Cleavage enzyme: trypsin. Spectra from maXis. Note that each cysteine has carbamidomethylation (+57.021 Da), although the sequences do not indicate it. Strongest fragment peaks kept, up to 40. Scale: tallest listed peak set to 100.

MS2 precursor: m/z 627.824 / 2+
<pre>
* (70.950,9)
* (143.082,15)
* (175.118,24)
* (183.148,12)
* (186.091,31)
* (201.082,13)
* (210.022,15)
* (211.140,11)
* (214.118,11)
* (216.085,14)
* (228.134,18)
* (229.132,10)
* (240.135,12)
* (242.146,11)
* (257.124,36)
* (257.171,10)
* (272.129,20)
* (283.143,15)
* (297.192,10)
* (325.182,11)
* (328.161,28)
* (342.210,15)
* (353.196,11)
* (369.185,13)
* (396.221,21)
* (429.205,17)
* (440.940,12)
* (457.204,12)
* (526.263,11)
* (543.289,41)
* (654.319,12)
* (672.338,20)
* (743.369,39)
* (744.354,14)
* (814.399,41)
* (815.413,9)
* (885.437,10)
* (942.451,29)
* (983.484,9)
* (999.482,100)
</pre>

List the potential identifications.
  AAIGGAAAEPAAER, high

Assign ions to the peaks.
b2 143.082, y1 175.118, int AAA 214.118, int IGG 228.134, int PAA 240.135, int GGAA 257.124, y4-NH3 429.205, y5-NH3 526.263, y5 543.289, y6-H2O 654.319, y6 672.338, y7 743.369, y8 814.399, y9 885.437, y10 942.451, y11 999.482

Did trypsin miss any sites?
No missed sites.

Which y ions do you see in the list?
y1, y5, y6, y7, y8, y9, y10 and y11.